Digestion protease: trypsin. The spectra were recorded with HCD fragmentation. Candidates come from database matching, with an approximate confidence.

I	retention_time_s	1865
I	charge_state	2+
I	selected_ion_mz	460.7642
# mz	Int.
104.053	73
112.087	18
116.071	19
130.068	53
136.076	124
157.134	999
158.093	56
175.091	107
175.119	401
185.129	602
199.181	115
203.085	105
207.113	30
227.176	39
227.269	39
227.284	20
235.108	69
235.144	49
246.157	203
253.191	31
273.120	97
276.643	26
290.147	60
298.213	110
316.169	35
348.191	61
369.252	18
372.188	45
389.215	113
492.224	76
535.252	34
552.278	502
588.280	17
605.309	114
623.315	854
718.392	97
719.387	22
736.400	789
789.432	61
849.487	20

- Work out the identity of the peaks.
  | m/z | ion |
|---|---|
| 175.119 | y1 |
| 290.147 | y2 |
| 389.215 | y3 |
| 552.278 | y4 |
| 276.643 | y4^2 |
| 623.315 | y5 |
| 736.400 | y6 |
| 849.487 | y7 |
| 185.129 | b2 |
| 298.213 | b3 |
| 369.252 | b4 |
| 158.093 | y1-NH3 |
| 273.120 | y2-NH3 |
| 372.188 | y3-NH3 |
| 535.252 | y4-NH3 |
| 605.309 | y5-H2O |
| 718.392 | y6-H2O |
| 157.134 | a2 |
| 199.181 | int LL-CO |
| 207.113 | int AY-CO |
| 227.176 | int LL |
| 235.108 | int AY |
| 348.191 | int LAY |
| 112.087 | immonium R-NH3 |
| 136.076 | immonium Y |

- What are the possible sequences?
  ALLAYVDR (high, 99%)

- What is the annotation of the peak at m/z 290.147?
  Peak at m/z 290.147, assigned y2: the last 2 residues (DR), charge 1+.